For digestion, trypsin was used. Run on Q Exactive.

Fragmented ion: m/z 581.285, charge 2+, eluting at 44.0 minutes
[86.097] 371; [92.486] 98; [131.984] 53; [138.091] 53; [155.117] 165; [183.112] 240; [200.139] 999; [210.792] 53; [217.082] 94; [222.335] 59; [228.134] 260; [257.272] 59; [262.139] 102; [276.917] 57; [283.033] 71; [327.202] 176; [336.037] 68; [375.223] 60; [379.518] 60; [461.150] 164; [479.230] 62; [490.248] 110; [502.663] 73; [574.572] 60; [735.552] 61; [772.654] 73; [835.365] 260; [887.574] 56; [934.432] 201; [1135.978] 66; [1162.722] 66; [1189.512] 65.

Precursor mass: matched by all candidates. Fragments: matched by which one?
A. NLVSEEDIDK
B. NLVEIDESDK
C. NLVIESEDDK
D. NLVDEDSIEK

NLVSEEDIDK, labeled A. Count the b and y ions that match: 7 for A, 5 for B, 5 for C and 4 for D.

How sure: secure, 99%
Peaks accounted for: 86.10 immonium L/I, 200.14 a2, 217.08 internal SE, 228.13 b2, 262.14 y2, 327.20 b3, 375.22 y3, 461.15 internal SEED, 490.25 y4, 835.37 y7, 934.43 y8